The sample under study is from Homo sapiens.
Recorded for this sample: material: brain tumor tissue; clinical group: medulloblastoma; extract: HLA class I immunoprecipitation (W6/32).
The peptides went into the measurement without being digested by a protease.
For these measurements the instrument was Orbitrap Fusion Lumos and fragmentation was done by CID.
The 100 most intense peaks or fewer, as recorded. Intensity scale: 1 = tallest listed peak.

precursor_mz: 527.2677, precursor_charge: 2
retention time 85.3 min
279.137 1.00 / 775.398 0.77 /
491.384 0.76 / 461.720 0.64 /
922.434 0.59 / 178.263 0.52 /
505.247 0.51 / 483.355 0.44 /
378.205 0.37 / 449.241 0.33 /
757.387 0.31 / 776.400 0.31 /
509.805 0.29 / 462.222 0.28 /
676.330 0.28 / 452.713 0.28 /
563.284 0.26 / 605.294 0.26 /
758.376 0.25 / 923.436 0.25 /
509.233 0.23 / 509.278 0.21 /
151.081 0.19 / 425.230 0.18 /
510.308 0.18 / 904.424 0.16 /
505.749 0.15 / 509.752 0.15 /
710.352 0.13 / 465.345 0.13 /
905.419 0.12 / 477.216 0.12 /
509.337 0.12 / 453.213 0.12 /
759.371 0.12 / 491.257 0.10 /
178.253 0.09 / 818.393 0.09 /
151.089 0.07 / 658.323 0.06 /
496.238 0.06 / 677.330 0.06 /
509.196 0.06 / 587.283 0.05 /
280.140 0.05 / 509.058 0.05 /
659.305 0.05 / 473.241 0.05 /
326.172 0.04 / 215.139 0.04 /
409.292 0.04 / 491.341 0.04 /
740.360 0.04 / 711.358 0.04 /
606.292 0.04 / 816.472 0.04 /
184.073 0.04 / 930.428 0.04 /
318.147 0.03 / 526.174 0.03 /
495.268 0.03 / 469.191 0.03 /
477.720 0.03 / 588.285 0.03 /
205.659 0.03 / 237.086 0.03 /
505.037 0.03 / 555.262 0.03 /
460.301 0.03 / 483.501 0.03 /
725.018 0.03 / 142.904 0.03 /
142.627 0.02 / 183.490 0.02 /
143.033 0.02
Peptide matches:
- ETIFNAVM(+15.99)L	high, 99%
Mods: oxidation on M8; Molecular formula: C47H76N10O15S; Precursor error: -0.4 ppm; Backbone bonds with an ion: 6 of 8; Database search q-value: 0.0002; Species: Homo sapiens; Order not fixed by the main ion series: E1-I3
Annotation: y2 at 279.137 | b7 at 775.398 | b8 at 922.434 | y3 at 378.205 | y4 at 449.241 | b7-H2O at 757.387 | b7 iso1 at 776.400 | b6 at 676.330 | y5 at 563.284 | b5 at 605.294 | b7-NH3 at 758.376 | b8 iso1 at 923.436 | b8-H2O at 904.424 | y6 at 710.352 | b8-H2O iso1 at 905.419 | b6-H2O at 658.323 | b6 iso1 at 677.330 | b5-H2O at 587.283 | y2 iso1 at 280.140 | b6-NH3 at 659.305 | b4-H2O at 473.241 | b3-H2O at 326.172 | y2-CH4SO at 215.139 | y6 iso1 at 711.358 | b5 iso1 at 606.292 | internal AVM(+15.99) at 318.147 | prec-CH4SO(2+) at 495.268 | b5-H2O iso1 at 588.285